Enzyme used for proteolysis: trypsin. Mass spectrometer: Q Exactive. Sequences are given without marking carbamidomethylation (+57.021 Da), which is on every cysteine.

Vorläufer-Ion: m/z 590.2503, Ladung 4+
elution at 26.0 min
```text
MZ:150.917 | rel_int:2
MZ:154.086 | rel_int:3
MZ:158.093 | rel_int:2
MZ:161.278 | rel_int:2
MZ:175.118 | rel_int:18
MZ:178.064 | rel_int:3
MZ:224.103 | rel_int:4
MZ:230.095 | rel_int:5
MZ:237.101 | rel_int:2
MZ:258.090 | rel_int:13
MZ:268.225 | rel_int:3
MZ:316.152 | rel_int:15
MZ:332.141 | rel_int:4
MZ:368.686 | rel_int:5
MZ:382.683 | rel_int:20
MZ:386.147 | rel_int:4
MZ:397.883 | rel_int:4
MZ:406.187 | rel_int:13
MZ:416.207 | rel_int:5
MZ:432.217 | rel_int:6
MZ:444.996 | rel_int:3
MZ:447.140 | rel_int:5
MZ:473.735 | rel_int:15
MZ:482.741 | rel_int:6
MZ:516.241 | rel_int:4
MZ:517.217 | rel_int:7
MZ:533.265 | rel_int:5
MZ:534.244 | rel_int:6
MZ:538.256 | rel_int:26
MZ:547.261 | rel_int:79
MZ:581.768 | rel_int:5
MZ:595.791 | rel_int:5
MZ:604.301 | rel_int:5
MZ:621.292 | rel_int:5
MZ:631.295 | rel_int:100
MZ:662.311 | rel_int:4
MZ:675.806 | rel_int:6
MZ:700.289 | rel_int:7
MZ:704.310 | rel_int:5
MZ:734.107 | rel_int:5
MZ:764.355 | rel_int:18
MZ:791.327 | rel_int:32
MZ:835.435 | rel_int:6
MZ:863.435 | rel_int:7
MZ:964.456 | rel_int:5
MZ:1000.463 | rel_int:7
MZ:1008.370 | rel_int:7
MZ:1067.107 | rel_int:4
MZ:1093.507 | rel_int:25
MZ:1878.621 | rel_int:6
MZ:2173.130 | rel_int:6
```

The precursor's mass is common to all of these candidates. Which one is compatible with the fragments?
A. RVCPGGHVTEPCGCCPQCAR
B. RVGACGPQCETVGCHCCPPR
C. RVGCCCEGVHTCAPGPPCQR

Which one? A, RVCPGGHVTEPCGCCPQCAR. The number of matched b and y ions is 18 for A, 1 for B and 1 for C.

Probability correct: 0.99
What each peak is: y1 +R = 175.118 | y3 +CA = 406.187 | y4 +Q = 534.244 | y5 +P = 631.295 | y5 2+ = 316.152 | y6 +C = 791.327 | y8 +GC = 1008.370 | b3 +RVC = 416.207 | b7 = 764.355 | b7 2+ = 382.683 | b8 +V = 863.435 | b8 2+ = 432.217 | b9 2+ +T = 482.741 | b10 +E = 1093.507 | b10 2+ = 547.261 | b11 2+ +P = 595.791 | b12 2+ +C = 675.806 | b13 2+ +G = 704.310 | y1-NH3 = 158.093 | y4-NH3 = 517.217 | b9-H2O 2+ = 473.735 | b10-H2O 2+ = 538.256 | a8 = 835.435 | internal CP-CO = 230.095 | internal CP = 258.090 | internal CPQ = 386.147